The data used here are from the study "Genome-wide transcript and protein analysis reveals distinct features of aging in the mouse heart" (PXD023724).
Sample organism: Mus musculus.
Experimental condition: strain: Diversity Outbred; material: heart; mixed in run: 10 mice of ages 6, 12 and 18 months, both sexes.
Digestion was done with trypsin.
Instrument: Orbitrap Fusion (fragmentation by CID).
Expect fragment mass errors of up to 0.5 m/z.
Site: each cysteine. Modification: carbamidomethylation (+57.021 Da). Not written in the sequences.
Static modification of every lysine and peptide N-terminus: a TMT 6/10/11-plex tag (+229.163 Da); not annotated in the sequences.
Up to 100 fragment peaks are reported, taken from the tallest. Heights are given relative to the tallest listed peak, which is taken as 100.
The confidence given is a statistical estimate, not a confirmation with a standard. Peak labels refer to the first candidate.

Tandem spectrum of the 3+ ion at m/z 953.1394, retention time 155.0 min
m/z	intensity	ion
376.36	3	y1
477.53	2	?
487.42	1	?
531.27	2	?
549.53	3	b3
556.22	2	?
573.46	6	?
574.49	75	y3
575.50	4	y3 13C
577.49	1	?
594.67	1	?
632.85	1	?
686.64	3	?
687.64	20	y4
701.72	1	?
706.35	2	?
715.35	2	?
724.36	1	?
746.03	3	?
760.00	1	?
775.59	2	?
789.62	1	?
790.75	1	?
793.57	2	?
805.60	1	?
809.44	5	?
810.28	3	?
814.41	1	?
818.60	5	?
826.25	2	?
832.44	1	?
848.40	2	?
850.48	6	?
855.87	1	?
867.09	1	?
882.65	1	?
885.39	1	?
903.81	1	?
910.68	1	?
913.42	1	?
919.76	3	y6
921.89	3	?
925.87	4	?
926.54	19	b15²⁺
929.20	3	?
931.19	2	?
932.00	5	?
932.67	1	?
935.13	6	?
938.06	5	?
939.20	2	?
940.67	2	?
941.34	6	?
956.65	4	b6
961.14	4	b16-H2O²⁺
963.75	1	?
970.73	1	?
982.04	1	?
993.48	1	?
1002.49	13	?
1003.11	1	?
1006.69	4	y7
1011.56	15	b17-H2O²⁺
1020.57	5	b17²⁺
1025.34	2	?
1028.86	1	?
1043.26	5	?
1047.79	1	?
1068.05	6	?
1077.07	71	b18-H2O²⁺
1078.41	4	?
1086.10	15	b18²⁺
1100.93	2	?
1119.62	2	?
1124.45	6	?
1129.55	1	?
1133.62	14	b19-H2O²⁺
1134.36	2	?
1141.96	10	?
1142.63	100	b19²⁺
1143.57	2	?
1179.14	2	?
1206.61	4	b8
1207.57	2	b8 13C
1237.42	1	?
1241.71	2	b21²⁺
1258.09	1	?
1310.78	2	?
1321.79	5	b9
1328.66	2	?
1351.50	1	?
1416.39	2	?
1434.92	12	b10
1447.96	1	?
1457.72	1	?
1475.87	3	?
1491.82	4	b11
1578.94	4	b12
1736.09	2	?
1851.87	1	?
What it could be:
1. N[+0.9840]GFPYFSYDLGSGDTSTMIPTK (confidence 0.95)
PTMs: deamidation on N1; Precursor error: +1.1 ppm; Intensity explained: 67%; Backbone bonds with an ion: 13 of 21; From protein: Laminin subunit alpha-2 (Lama2, Q60675); Species: Mus musculus; Stretches of unproven order: N1-F3, P4-F6, S7-Y8, G13-T15, P20-T21